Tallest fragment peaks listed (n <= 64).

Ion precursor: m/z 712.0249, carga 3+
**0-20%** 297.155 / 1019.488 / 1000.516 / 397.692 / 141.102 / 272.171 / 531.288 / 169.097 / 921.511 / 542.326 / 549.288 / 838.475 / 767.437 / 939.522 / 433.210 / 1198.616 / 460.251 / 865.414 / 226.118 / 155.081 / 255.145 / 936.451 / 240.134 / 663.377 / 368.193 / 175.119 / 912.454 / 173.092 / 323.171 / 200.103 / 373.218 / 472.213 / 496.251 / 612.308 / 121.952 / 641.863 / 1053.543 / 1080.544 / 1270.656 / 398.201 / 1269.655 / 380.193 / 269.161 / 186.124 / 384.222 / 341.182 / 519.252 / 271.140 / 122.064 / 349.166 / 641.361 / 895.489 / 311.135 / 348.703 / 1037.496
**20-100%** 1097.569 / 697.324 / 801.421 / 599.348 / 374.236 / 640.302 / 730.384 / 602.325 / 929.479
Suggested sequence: (tmtpro)-S(ph)PAGPAATPAQAQAASTPR
Certainty: very strong
Modified residues: a TMTpro tag on the N-terminus and phosphorylation on S1
Chemical formula: C81[13C]7H146N25[15N]2O32P
Calculated monoisotopic mass: 2133.0540 Da
Share of listed intensity explained: 84%
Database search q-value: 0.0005
Protein: Treacle protein (TCOF1, Q13428)
Organism: Homo sapiens
Neutral mass: 2133.053 Da
Residues whose order the peaks leave open: P2-A3, P5-A6
Peak annotations: 141.10 int PA-CO, 155.08 int GP, 169.10 int PA, 173.09 int AT, 175.12 y1, 200.10 int AQ, 226.12 int PAG, 240.13 int PAA, 255.15 y2-NH3, 271.14 int AQA, 272.17 y2, 297.16 int PAQ, 323.17 int PAGP, 341.18 int PAAT, 368.19 int PAQA, 373.22 y3, 398.20 int TPAQ, 460.25 y4, 472.21 b1, 496.25 int PAQAQ, 531.29 y5, 542.33 b3-H3PO4, 549.29 y11++, 599.35 b4-H3PO4, 602.33 y6, 612.31 a3, 640.30 b3, 697.32 b4, 730.38 y7, 767.44 b6-H3PO4, 801.42 y8, 838.48 b7-H3PO4, 865.41 b6, 912.45 y9-NH3, 929.48 y9, 936.45 b7, 939.52 b8-H3PO4, 1000.52 y10, 1019.49 b8-H2O, 1037.50 b8, 1080.54 y11-NH3, 1097.57 y11, 1198.62 y12, 1269.66 y13, 1270.66 y13 isotope

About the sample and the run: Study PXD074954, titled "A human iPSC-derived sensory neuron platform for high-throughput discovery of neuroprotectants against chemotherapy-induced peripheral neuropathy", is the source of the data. Sample species: Homo sapiens. Conditions of this sample: run type: fraction series; extract: Fe-NTA phosphopeptide enrichment; fraction: 19. Digestion was done with trypsin. Instrument used: Orbitrap Ascend. Fragmentation used: HCD.